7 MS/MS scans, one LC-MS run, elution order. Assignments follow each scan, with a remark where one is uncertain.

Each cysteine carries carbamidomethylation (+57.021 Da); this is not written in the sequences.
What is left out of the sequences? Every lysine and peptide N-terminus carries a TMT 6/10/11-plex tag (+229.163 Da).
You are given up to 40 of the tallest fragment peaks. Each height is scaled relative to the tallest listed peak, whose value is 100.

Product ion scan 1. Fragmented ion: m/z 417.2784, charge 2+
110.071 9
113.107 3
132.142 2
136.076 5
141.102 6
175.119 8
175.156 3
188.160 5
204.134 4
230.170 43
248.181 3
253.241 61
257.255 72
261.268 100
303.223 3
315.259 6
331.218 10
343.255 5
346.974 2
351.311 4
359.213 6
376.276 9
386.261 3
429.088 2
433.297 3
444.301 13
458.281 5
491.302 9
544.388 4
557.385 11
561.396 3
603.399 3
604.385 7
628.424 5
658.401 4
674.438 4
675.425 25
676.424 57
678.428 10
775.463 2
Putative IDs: unknown

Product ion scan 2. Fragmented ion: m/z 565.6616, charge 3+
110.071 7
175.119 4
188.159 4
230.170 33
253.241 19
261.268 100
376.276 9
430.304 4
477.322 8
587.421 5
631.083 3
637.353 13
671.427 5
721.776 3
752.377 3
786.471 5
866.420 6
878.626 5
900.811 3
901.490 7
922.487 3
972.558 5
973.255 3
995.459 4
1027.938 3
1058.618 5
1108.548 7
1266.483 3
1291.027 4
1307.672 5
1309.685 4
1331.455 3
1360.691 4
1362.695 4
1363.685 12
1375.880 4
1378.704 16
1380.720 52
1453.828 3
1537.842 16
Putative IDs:
- KLGDEGCTK (prob. 85%)
Formula: C64[13C]12H130N15[15N]3O22S
Error: -0.7 ppm
Cleavages seen: 5 of 8
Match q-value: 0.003
Source protein: Immunoglobulin domain-containing protein (MGAL_10B054134, A0A8B6H3S7)
Location: 755-763
Organism: Mytilus galloprovincialis
Identified fragments:
intact tag: 230.170
y1: 376.276
y2: 477.322
b1: 587.421
y3: 637.353
y7: 995.459
b6: 1058.618
y8: 1108.548

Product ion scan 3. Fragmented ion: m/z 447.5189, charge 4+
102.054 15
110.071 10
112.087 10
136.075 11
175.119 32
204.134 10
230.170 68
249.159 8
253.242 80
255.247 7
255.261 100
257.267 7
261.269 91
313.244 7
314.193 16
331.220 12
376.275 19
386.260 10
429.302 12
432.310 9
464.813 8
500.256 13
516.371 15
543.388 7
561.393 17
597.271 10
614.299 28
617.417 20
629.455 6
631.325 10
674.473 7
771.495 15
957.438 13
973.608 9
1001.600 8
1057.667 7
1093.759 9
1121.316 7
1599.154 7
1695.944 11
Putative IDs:
- KLIDEVNADRR (prob. 95%)
Formula: C71[13C]8H137N21[15N]2O23
Error: -0.1 ppm
Cleavages seen: 5 of 10
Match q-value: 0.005
Identified fragments:
E immonium: 102.054
R-NH3 immonium: 112.087
y1: 175.119
intact tag: 230.170
y2-NH3: 314.193
y2: 331.220
b4++: 464.813
y4-NH3: 500.256
y5-NH3: 614.299
y5: 631.325
y8-NH3: 957.438
b5: 1057.667

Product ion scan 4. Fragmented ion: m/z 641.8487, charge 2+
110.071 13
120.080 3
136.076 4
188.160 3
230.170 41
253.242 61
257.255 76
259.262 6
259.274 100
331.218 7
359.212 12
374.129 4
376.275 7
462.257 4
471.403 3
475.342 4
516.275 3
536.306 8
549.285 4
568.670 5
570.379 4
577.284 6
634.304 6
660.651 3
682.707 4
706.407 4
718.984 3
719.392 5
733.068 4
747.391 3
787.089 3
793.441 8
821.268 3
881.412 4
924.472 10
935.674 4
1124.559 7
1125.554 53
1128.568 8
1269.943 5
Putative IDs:
- EMSGLCK (prob. 85%)
Formula: C48[13C]8H97N11[15N]2O16S2
Error: +0.1 ppm
Cleavages seen: 6 of 6
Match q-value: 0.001
Identified fragments:
intact tag: 230.170
a1: 331.218
b1: 359.212
y1: 376.275
a2: 462.257
y2: 536.306
a3: 549.285
b3: 577.284
b4: 634.304
y4: 706.407
a5: 719.392
b5: 747.391
y5: 793.441
y6: 924.472

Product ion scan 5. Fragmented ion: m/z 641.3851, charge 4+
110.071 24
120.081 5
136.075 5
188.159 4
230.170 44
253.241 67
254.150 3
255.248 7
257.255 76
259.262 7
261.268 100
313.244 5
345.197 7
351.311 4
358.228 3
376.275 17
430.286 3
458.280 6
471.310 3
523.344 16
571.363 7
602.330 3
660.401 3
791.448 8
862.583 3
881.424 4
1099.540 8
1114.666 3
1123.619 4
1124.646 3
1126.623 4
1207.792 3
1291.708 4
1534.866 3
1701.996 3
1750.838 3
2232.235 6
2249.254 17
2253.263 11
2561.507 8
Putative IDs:
- DLLGKEETVEEQKK (prob. 90%)
Formula: C102[13C]16H200N22[15N]4O35
Error: +1.0 ppm
Cleavages seen: 5 of 13
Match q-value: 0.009
Source protein: Myosin heavy chain (MGAL_10B062845, A0A8B6EPW8)
Location: 1104-1117
Organism: Mytilus galloprovincialis
Identified fragments:
intact tag: 230.170
b1: 345.197
y1: 376.275
a2: 430.286
b2: 458.280
b3: 571.363
y7++: 660.401

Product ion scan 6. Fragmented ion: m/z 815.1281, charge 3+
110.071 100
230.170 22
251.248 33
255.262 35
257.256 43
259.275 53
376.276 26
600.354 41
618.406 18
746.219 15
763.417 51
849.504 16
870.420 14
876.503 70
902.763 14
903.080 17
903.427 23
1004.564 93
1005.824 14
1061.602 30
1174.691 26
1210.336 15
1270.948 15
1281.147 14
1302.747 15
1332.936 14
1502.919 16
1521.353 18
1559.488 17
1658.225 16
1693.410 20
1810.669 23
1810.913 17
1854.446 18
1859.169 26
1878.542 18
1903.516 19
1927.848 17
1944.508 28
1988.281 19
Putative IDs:
- QLEYLQHQLSDLQLEK (prob. 95%)
Formula: C104[13C]8H181N25[15N]2O33
Error: +4.1 ppm
Cleavages seen: 9 of 15
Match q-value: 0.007
Source protein: Dynactin 2 (MGAL_10B003874, A0A8B6GFK9)
Location: 144-159
Organism: Mytilus galloprovincialis
Identified fragments:
H immonium: 110.071
intact tag: 230.170
y1: 376.276
b3: 600.354
y3: 618.406
b4: 763.417
b5: 876.503
b6: 1004.564
y7: 1061.602
y8: 1174.691
y9: 1302.747

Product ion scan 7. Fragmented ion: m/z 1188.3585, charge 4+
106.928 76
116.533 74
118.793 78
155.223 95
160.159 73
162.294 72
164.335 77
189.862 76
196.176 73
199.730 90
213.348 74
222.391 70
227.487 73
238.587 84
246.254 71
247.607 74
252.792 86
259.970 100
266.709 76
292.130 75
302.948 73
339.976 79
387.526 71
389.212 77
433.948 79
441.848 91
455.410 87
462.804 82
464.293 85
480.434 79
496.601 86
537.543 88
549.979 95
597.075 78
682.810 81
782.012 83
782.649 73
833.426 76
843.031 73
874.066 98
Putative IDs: none found

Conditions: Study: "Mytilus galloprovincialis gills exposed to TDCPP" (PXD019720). The analysed material came from Mytilus galloprovincialis. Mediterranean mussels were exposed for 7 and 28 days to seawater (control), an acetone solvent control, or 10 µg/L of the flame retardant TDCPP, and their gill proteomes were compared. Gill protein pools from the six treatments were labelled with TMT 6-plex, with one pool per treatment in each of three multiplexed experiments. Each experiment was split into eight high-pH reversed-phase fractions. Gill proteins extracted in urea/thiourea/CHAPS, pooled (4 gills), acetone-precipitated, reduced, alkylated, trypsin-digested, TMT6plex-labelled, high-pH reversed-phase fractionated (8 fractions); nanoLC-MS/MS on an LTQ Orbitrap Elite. The sample: run type: fraction series; material: gills; mixed conditions: control, solvent control (acetone) and TDCPP 10 µg/L at 7 and 28 days; extract: high pH reversed-phase peptide fraction; fraction: fraction 5. Digestion protease: trypsin. Run on LTQ Orbitrap Elite.